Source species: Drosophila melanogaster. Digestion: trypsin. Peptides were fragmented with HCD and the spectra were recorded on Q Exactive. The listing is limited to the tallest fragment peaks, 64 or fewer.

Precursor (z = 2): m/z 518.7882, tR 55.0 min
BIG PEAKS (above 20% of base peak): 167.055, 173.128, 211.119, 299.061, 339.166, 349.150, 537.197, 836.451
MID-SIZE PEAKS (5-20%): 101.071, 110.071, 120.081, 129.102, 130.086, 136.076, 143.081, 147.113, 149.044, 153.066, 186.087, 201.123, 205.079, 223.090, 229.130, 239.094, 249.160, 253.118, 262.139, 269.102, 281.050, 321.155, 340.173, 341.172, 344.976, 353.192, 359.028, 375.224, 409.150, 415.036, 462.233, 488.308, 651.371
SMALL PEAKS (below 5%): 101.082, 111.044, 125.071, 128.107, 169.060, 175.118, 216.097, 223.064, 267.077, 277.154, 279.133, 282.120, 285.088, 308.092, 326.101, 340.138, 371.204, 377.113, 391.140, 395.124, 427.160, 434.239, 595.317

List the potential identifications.
- SLGQYILDK (0.99)

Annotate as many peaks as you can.
147.11 = y1+, 262.14 = y2+, 375.22 = y3+, 488.31 = y4+, 651.37 = y5+, 836.45 = y7+, 201.12 = b2+, 129.10 = y1-H2O+, 130.09 = y1-NH3+, 173.13 = a2+, 349.15 = int(GQY), 462.23 = int(LGQY), 101.07 = immonium Q, 136.08 = immonium Y

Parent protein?
Luciferin 4-monooxygenase (Dmel\CG6178, Q9VCC6), residues 26 to 34.